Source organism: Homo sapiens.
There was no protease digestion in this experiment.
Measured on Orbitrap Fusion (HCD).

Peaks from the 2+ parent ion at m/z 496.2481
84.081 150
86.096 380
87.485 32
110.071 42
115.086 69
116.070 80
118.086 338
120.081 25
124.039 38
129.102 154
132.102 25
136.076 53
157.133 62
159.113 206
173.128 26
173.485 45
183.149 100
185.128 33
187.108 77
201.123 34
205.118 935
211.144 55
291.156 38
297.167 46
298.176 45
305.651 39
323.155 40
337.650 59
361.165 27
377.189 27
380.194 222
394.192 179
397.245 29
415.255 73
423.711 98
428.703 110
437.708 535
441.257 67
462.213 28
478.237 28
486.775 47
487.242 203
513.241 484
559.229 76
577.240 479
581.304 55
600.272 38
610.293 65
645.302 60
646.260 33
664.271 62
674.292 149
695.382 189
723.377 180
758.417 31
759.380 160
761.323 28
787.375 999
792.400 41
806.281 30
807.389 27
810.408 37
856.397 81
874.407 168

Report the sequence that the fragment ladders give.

The precursor's neutral mass is 990.482 Da, given m/z 496.2481 and charge 2+.

y ions, from the C-terminus, starting at water plus a proton (19.018):
y1 118.086: +99.068 = V
y2 205.118: +87.032 = S
y4 415.255: +210.137 = a gap that may be L/I + P (this step gives no order)
Delta (MH+ - last y): 576.23 = unidentified residues

b series from the N-terminal end, starting value H+ (1.007):
b? 361.165: +360.158 = unidentified residues
b? 462.213: +101.048 = T
b? 577.240: +115.027 = D
b? 674.292: +97.052 = P
b? 787.375: +113.083 = L/I
b? 874.407: +87.032 = S
MH+ minus water minus the last b ion: 99.07 = V

From these steps alone: [gap 360.158]TDPLSV. L = Leu or Ile.

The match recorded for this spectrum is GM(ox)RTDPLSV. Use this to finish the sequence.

- GM(ox)R: calculated 360.158, observed 360.158
Calculated mass 990.480 Da; observed 990.482 Da.

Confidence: 0.99
Ions assigned:
86.10 → immonium L/I
118.09 → y1
173.13 → internal LS-CO
183.15 → internal PL-CO
187.11 → y2-H2O
201.12 → internal LS
205.12 → y2
211.14 → internal PL
297.17 → b3-CH4SO
298.18 → internal PLS
337.65 → b6++
361.17 → b3
394.19 → b7++
397.25 → y4-H2O
415.26 → y4
428.70 → b8-H2O++
437.71 → b8++
462.21 → b4
487.24 → precursor-H2O++
513.24 → b5-CH4SO
559.23 → b5-H2O
577.24 → b5
610.29 → b6-CH4SO
674.29 → b6
723.38 → b7-CH4SO
759.38 → a7
787.38 → b7
810.41 → b8-CH4SO
856.40 → b8-H2O
874.41 → b8